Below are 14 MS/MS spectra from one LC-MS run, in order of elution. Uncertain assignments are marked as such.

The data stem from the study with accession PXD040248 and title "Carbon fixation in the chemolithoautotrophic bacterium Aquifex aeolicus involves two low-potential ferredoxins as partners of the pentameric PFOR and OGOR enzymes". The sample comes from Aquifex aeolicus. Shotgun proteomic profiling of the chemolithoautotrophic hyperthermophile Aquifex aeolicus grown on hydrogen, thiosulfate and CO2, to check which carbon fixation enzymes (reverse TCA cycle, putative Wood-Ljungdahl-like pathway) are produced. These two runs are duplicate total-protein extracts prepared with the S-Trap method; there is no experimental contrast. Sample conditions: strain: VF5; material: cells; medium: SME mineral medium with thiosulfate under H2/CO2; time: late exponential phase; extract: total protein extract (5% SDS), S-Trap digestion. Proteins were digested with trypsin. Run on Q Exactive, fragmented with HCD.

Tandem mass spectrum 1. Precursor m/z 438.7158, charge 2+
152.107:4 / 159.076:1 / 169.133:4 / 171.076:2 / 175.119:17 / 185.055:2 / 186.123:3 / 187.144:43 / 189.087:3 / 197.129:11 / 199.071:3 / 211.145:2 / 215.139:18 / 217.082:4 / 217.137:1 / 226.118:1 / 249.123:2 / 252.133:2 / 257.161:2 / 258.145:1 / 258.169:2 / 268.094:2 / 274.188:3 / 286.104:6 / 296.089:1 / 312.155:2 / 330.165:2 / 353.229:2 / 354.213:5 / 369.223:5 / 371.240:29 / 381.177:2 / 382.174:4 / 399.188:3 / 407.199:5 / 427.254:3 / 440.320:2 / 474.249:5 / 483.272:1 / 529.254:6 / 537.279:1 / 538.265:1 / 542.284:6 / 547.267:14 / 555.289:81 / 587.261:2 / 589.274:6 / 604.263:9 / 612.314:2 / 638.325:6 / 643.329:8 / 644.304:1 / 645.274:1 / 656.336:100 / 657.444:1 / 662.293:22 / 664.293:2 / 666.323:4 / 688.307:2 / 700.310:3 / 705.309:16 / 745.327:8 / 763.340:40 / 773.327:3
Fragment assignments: no ion series assigned
Best match: no reliable match

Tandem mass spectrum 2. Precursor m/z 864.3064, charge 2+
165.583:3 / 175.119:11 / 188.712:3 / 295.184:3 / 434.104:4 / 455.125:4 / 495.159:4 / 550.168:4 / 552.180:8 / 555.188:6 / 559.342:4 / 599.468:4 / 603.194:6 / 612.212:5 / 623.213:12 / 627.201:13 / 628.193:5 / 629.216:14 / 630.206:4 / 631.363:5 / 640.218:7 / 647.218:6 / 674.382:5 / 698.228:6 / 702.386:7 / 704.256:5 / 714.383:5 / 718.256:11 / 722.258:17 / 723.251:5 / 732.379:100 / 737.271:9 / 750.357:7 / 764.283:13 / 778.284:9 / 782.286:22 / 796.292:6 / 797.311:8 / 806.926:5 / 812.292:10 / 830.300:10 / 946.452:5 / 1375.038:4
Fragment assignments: no ion series assigned
Best match: none found

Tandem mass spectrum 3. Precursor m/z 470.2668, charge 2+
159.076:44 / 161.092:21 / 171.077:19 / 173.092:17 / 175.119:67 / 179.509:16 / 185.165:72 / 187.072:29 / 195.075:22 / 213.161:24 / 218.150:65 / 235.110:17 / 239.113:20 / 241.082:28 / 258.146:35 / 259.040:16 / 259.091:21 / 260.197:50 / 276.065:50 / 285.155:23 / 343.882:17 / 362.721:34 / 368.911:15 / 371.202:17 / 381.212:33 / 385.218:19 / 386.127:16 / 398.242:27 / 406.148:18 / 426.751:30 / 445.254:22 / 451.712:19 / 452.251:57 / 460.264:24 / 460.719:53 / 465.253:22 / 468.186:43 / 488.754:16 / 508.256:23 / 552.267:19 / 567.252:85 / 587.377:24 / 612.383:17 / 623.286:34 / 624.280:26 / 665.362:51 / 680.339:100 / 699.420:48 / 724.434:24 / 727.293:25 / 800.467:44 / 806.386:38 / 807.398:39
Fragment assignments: no ion series assigned
Best match: no peptide assigned

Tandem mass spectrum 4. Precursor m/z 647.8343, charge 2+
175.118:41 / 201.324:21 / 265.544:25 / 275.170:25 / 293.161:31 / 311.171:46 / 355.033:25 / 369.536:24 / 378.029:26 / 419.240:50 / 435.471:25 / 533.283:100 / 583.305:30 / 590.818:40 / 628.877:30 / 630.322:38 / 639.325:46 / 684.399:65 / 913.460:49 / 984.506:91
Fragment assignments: no ion series assigned
Best match: unidentified

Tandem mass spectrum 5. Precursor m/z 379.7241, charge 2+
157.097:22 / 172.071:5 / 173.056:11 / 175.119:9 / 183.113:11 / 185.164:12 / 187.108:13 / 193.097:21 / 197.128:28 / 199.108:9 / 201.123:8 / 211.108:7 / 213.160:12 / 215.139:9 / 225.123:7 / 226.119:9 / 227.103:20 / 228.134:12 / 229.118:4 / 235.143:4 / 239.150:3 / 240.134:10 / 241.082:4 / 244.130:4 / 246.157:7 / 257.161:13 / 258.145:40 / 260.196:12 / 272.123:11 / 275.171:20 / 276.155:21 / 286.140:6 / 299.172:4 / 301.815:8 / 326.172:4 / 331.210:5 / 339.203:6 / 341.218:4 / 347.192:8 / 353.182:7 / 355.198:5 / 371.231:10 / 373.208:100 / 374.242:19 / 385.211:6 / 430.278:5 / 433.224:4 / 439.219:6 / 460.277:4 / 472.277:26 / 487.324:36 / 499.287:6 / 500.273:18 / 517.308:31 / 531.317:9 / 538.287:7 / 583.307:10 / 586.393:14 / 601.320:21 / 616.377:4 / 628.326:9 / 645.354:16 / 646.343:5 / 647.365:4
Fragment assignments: no ion series assigned
Best match: unassigned

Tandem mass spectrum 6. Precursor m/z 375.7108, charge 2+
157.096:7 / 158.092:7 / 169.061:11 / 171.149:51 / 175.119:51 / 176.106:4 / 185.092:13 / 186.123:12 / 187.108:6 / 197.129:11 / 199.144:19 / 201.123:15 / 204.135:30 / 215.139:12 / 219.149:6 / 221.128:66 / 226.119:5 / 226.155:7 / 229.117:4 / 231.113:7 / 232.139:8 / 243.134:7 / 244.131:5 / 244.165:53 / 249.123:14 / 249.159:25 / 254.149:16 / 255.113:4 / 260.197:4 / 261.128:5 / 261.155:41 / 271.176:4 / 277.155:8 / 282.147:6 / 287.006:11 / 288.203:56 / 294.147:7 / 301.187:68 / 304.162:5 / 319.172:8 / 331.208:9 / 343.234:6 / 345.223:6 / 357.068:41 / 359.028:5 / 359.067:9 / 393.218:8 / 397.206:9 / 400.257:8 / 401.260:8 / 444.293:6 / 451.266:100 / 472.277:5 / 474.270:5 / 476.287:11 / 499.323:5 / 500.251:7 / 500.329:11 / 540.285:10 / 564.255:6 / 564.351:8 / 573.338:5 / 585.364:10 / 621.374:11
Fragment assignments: no ion series assigned
Best match: not identified

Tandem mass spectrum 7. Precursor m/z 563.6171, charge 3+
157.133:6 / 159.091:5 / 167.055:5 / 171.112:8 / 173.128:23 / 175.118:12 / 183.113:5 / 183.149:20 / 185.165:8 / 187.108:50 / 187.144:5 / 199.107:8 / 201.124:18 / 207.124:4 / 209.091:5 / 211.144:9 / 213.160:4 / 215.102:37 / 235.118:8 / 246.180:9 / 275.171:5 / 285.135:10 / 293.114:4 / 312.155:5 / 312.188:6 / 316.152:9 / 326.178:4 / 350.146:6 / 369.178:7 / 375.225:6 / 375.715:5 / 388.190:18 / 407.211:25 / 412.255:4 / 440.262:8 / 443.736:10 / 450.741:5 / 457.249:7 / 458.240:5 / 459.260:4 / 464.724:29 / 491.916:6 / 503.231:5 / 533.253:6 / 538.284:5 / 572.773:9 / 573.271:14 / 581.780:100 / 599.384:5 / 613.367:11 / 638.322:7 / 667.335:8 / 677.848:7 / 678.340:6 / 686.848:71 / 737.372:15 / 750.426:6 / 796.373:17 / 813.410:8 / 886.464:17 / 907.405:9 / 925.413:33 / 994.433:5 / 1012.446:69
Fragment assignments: no ion series assigned
Best match: not identified

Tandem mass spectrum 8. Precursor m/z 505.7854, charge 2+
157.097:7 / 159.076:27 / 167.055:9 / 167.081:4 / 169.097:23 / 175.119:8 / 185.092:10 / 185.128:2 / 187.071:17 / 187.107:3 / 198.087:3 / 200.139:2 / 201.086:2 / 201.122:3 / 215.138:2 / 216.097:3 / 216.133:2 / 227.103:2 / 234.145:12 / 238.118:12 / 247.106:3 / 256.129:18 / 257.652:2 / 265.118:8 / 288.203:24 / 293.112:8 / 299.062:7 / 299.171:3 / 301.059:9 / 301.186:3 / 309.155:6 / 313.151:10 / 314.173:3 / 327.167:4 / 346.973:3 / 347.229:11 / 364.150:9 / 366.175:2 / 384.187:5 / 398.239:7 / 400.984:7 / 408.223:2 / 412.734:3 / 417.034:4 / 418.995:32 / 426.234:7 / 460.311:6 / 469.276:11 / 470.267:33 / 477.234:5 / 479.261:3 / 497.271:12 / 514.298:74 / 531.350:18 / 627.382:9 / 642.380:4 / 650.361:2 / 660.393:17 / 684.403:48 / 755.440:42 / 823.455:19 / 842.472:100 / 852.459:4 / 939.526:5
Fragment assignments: no ion series assigned
Best match: none found

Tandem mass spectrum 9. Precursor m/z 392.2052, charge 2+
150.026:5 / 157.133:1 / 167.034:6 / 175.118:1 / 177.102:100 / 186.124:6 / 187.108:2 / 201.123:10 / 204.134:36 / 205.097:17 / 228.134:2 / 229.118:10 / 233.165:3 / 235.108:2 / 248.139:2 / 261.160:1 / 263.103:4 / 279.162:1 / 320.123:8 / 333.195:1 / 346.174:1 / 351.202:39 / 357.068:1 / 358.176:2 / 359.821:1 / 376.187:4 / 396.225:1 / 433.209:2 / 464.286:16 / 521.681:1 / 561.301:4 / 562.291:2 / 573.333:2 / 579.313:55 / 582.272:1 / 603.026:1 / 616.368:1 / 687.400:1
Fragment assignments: y2 +GK at 204.134 | y3 +F at 351.202 | y4 +L at 464.286 | y5 +D at 579.313 | b2 +GF at 205.097 | b3 +D at 320.123 | b4 +L at 433.209 | y2-H2O at 186.124 | y2-NH3 at 187.108 | y5-H2O at 561.301 | y5-NH3 at 562.291 | a2 at 177.102 | int DL-CO at 201.123 | int DL at 229.118 | int LF-CO at 233.165 | int FD-CO at 235.108 | int LF at 261.160 | int FD at 263.103 | int FDL at 376.187
Best match: GFDLFGK
Estimated probability: 70%

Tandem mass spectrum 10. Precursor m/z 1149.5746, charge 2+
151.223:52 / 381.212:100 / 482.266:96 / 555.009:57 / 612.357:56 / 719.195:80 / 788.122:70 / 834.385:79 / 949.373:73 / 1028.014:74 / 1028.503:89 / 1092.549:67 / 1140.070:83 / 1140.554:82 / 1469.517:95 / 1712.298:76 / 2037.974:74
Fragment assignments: no ion series assigned
Best match: no confident match

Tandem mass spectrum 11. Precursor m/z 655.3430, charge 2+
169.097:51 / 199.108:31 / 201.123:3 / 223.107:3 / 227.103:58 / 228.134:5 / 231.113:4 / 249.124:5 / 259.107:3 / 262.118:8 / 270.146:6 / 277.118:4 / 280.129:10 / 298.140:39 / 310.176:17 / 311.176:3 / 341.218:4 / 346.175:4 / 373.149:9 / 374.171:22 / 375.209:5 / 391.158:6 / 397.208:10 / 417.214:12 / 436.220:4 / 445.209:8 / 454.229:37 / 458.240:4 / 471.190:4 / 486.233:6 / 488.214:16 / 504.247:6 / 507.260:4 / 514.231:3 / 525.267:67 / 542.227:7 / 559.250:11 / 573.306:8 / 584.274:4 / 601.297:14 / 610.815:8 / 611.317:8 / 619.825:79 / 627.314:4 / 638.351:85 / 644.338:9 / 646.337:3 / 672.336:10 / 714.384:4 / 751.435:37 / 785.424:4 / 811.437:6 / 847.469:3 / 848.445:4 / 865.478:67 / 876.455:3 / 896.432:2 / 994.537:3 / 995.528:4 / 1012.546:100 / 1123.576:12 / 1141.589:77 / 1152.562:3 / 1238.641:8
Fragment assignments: no ion series assigned
Best match: no confident match

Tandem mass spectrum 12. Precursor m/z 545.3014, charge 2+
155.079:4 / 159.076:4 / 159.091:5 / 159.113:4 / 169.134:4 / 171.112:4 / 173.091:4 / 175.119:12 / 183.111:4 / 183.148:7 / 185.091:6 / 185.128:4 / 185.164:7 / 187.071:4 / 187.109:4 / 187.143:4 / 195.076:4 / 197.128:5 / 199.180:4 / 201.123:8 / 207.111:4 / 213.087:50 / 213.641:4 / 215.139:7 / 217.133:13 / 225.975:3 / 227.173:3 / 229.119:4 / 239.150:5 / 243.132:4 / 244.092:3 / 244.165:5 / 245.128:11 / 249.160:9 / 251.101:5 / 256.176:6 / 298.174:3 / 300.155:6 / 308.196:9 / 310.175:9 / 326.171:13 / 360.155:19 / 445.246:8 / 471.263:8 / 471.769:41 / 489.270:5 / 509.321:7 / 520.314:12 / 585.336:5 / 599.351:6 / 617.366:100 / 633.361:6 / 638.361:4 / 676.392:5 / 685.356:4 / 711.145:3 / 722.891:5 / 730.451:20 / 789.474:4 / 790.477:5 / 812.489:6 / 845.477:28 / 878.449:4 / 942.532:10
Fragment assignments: no ion series assigned
Best match: no reliable match

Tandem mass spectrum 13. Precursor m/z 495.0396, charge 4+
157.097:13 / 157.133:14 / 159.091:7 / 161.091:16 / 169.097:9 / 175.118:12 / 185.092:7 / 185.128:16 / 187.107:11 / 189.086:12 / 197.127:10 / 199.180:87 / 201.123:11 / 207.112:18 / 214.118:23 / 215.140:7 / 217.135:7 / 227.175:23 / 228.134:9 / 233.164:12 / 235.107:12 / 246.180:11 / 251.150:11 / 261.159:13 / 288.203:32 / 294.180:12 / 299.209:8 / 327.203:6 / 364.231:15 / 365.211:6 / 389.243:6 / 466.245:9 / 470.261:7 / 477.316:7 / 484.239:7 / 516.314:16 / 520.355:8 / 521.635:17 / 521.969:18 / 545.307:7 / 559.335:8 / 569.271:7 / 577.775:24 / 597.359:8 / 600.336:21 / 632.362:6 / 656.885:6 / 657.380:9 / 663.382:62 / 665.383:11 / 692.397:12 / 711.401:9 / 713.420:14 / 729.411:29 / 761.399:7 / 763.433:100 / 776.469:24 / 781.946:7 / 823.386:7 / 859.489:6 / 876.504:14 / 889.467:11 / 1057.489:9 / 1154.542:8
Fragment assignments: y2 +VK at 246.180 | y6 at 632.362 | y7 +P at 729.411 | y7++ at 365.211 | y12++ at 600.336 | y13++ +I at 656.885 | y14++ +L at 713.420 | y15++ +H at 781.946 | y15+++ at 521.635 | y16+++ +L at 559.335 | b2 +ST at 189.086 | y7-H2O at 711.401 | a2 at 161.091 | y15+++ 13C at 521.969
Best match: STLLHLIGGLDKPSEGIVK
Estimated probability: 98%
Mass error: -0.7 ppm
Bond coverage: 9 of 18

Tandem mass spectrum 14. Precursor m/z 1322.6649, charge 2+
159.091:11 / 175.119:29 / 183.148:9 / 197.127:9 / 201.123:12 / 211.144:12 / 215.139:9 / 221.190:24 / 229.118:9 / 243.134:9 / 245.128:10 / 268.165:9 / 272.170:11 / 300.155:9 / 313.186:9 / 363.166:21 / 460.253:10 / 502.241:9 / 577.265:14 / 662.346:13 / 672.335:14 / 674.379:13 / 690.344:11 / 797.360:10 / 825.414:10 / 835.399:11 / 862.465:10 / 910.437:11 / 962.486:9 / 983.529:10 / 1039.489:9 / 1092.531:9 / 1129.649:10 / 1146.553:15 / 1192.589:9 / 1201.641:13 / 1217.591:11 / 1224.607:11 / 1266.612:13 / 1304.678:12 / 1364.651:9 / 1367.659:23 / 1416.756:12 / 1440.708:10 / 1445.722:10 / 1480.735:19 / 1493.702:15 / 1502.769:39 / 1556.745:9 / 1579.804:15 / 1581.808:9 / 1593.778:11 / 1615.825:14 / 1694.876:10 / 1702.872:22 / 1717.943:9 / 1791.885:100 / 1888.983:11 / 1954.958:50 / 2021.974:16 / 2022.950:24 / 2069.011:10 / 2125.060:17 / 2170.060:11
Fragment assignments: y1 +R at 175.119 | y4 +GLD at 460.253 | y6 +TL at 674.379 | y10 at 1129.649 | y13 +SND at 1445.722 | y14 +G at 1502.769 | y15 +I at 1615.825 | y16 +S at 1702.872 | y19 +DGF at 2021.974 | b3 +YAQ at 363.166 | y18-H2O at 1888.983
Best match: YAQIFDGFSIGSNDLTQLTLGLDR
Estimated probability: 90%
Mass error: -1.1 ppm
Bond coverage: 10 of 23
Further peaks fit a co-eluting peptide: GELGYGIYPDVITNLELEQMFSR/2 at m/z 1322.65, with b3 at 300.155 | b7 at 690.344 | y6 at 797.360 | y7 at 910.437 | y10 at 1266.612 | y11 at 1367.659 | y12 at 1480.735 | y13 at 1579.804 | y15 at 1791.885 | y18 at 2125.060